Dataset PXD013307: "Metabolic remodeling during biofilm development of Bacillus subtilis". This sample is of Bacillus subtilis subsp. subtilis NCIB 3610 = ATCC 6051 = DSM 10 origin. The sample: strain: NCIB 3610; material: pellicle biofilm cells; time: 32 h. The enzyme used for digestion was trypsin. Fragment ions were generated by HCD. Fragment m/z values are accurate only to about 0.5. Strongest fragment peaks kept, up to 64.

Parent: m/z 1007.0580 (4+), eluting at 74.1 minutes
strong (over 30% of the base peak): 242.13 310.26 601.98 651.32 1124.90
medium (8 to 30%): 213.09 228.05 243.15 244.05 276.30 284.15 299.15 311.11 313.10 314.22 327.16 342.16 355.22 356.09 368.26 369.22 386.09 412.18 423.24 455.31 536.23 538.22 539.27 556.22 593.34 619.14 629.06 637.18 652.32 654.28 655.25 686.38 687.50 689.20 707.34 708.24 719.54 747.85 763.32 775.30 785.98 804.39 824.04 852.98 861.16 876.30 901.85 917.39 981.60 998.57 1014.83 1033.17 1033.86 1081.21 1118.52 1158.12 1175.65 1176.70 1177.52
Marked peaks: 276.30 = y2 | 763.32 = y6 | 876.30 = y7 | 601.98 = y10²⁺ | 651.32 = y11²⁺ | 242.13 = b3 | 355.22 = b4 | 412.18 = b5 | 556.22 = b7 | 538.22 = b7-H2O
Top hit: AAVLGSGVMGSGIAAHLANIGIPVLLLDIVPNDLTKEEEK (highly likely, 90%)
Modified residues: none | Chemical formula: C179H302N46O56S | Calculated monoisotopic mass: 4024.1919 Da | Precursor mass error: +2.7 ppm | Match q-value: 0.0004 | From protein: Probable 3-hydroxyacyl-CoA dehydrogenase (fadN, O32178)